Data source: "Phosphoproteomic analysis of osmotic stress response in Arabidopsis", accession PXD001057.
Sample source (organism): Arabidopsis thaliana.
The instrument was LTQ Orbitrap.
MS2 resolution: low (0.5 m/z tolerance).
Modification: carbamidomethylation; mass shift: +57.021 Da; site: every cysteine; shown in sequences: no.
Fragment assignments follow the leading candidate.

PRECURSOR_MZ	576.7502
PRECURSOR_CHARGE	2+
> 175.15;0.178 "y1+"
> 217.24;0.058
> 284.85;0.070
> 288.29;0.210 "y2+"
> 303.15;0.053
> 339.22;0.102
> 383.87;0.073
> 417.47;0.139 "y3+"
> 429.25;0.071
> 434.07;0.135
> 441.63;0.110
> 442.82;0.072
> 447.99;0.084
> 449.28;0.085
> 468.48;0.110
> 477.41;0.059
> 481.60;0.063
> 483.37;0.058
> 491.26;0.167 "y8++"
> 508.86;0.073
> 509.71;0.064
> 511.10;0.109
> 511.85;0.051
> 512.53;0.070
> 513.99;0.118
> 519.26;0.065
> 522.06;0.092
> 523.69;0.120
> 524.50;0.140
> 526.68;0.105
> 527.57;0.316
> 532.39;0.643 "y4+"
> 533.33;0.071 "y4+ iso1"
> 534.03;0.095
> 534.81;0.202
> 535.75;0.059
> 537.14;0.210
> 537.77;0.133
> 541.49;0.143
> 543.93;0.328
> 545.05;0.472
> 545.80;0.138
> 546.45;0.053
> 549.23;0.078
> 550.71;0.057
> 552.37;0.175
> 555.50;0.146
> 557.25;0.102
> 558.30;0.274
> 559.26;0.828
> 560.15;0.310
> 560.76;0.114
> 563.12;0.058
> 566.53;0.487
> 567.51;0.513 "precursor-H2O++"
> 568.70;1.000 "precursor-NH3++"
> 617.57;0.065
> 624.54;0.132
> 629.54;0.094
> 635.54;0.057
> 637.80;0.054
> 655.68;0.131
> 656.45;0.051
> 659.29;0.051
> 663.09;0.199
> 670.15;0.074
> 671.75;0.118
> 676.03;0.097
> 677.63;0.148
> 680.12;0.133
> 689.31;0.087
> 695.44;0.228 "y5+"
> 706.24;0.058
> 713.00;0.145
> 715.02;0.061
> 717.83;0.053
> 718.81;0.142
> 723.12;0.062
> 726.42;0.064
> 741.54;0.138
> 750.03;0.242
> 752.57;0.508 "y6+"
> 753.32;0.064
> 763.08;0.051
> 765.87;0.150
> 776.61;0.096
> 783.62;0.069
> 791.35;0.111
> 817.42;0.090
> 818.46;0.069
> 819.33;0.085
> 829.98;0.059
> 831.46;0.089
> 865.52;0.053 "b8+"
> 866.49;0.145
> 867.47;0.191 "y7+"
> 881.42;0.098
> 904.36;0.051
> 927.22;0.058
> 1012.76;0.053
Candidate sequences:
1. NGNN(deam)GYDEIR	60%
2. N(deam)GNNGYDEIR	30%
3. NGN(deam)NGYDEIR	5%
These differ only in where the modification sits.
Protein: Transketolase-2, chloroplastic (TKL-2, F4IW47)
Taxon: Arabidopsis thaliana